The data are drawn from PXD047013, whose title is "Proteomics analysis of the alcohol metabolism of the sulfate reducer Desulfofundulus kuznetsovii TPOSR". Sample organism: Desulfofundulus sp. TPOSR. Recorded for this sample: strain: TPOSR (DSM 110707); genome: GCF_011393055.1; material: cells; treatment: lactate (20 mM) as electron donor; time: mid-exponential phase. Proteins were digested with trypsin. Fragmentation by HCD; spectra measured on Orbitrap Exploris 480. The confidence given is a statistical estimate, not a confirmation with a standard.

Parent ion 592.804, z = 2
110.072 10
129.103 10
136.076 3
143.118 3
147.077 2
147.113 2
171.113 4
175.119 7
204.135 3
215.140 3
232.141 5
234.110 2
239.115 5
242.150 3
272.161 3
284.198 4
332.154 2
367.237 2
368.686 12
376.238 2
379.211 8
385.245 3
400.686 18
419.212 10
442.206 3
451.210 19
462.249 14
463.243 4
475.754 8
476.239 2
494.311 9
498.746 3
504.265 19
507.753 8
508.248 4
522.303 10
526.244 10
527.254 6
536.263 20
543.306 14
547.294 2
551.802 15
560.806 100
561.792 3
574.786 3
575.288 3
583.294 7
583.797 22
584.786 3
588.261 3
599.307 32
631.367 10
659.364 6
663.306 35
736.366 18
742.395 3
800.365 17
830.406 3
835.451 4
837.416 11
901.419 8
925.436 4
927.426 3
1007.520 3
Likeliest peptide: LGLTHHM(+15.99)FGR, probability 0.99
Modifications: oxidation on M7
Calculated monoisotopic mass: 1183.5920 Da
Share of listed intensity explained: 81%
Cleavages seen: 9 of 9
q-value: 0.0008
From protein: sulfate adenylyltransferase (SAMN02745219_03055, A0A1M6L4S9)
Measured neutral mass: 1183.593 Da
Explained peaks: y1 (175.119) | y2 (232.141) | y3 (379.211) | y4 (526.244) | y5 (663.306) | y5^2 (332.154) | y6 (800.365) | y6^2 (400.686) | y7 (901.419) | y7^2 (451.210) | y8^2 (507.753) | y9^2 (536.263) | b2 (171.113) | b3 (284.198) | b4 (385.245) | b5 (522.303) | b6 (659.364) | y4-CH4SO (462.249) | y5-CH4SO (599.307) | y6-CH4SO (736.366) | y6-CH4SO^2 (368.686) | y7-CH4SO (837.416) | y7-CH4SO^2 (419.212) | y7-H2O^2 (442.206) | y8-CH4SO^2 (475.754) | y8-H2O^2 (498.746) | y9-CH4SO (1007.520) | y9-CH4SO^2 (504.265) | y9-H2O^2 (527.254) | b4-H2O (367.237) | a2 (143.118) | a5 (494.311) | a6 (631.367) | p-CH4SO^2 (560.806) | p-H2O^2 (583.797) | GLT internal (272.161) | immonium H (110.072)